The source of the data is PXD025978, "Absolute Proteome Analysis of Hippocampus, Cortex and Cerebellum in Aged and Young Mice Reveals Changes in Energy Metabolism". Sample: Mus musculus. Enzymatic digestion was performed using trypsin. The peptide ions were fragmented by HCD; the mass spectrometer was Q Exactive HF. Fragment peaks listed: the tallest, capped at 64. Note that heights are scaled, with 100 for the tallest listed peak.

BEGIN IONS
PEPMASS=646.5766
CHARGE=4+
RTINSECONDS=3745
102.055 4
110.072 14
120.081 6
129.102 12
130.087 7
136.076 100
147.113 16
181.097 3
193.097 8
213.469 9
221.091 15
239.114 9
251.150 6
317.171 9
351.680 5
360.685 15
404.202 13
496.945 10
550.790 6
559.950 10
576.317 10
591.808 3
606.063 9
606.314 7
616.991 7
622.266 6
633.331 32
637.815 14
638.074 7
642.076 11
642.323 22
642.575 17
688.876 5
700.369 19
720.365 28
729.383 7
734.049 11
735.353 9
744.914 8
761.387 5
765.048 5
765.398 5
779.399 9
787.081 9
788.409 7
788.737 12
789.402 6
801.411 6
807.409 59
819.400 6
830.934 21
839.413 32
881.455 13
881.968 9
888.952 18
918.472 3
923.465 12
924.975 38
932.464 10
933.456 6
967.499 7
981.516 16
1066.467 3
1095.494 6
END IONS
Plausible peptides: {"YGYTHLSTGDLLRAEVSSGSERGK": "firm, 99%"}
Mods: none; Formula: C110H175N33O39; Monoisotopic mass: 2582.2725 Da; Mass error: +1.9 ppm; Explained intensity: 82%; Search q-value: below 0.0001; Protein match: Adenylate kinase isoenzyme 1 (Ak1, Q9R0Y5); Species: Mus musculus
Labelled peaks:
136.076	imm Y
807.409	y8
924.975	y18^2+
633.331	y6
839.413	b15^2+
720.365	y7
642.323	prec-NH3^4+
830.934	y16^2+
700.369	y20^3+
888.952	b16^2+
642.575	prec-NH3^4+ 13C
981.516	y19^2+
147.113	y1
360.685	y7^2+
221.091	b2
110.072	imm H
404.202	y8^2+
881.455	y17^2+
129.102	y1-H2O
923.465	b17-H2O^2+
788.737	y22^3+ 13C
734.049	y21^3+
642.076	prec-H2O^4+
576.317	y5
496.945	y14^3+
932.464	b17^2+
559.950	b15^3+
239.114	internal TH
735.353	b6
317.171	y6^2+
744.914	y14^2+
193.097	a2
130.087	y1-NH3
788.409	y22^3+
616.991	y18^3+
550.790	y21^4+
622.266	b5
1095.494	b10
251.150	internal HL
351.680	y7-H2O^2+
102.055	imm E